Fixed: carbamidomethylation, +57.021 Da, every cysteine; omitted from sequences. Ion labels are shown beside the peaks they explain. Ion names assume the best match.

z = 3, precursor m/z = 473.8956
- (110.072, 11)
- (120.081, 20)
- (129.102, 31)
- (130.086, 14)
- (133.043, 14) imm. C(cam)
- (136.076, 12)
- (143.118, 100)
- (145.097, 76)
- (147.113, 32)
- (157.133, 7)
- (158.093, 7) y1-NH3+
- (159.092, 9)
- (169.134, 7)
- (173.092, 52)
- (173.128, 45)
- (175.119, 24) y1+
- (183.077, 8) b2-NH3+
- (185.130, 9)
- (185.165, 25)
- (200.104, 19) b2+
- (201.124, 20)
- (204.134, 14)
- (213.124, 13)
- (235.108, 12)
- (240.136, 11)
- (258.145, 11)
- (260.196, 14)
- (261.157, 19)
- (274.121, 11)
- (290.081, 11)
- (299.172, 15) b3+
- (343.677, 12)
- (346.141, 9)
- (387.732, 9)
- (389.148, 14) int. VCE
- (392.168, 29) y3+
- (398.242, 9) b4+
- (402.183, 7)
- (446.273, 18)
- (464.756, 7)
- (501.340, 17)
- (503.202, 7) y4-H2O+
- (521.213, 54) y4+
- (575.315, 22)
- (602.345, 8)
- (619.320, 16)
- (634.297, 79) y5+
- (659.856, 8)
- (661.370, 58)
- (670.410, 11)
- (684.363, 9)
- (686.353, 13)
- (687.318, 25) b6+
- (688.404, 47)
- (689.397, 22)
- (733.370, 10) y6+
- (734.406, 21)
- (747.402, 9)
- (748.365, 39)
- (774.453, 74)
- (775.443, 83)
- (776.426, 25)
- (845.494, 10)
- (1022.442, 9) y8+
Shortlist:
1. AQVVCEVLECGR - 99%
Calculated mass: 1418.6646 Da
Mass error: +0.2 ppm
Matched intensity: 22%
Cleavages seen: 8 of 11
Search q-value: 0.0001
Residues whose order the peaks leave open: A1-Q2, C5-E6, C10-G11

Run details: Taxon: Scophthalmus maximus. Experimental condition: material: liver lipid droplets; time: 48 hours post-injection; treatment: PBS injection (control). Protease used: trypsin. The peptide ions were fragmented by HCD; the mass spectrometer was Q Exactive HF.